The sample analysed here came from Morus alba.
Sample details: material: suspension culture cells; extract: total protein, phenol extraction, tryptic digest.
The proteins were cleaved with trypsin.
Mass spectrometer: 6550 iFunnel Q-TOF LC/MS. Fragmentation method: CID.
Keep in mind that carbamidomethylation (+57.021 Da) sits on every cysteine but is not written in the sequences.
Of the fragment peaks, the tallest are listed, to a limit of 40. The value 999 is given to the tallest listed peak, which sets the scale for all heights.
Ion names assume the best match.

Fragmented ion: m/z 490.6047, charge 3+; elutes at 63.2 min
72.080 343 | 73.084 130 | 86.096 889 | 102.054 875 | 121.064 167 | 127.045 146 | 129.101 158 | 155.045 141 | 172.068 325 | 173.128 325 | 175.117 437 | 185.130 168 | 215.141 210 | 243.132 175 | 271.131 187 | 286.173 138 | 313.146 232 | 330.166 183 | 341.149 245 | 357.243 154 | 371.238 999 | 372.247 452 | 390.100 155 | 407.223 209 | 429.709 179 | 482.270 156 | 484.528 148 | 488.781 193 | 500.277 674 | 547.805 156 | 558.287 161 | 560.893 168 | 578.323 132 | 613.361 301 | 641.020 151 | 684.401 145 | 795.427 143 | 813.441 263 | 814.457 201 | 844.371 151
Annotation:
* 72.080 = Imm-V
* 86.096 = Imm-L/I
* 102.054 = Imm-E
* 155.045 = b2-NH3
* 172.068 = b2
* 175.117 = y1
* 243.132 = int LE
* 286.173 = int SVV
* 341.149 = b4-NH3
* 371.238 = y3
* 407.223 = y7(2+)
* 482.270 = y4-H2O
* 500.277 = y4
* 547.805 = y10-H2O(2+)
* 558.287 = b6
* 613.361 = y5
* 684.401 = y6
* 795.427 = y7-H2O
* 813.441 = y7
Potential peptides:
1. GNSVVTVEALEPVR (near certain)
Modifications: none | Chemical formula: C63H108N18O22 | Error: +2.5 ppm | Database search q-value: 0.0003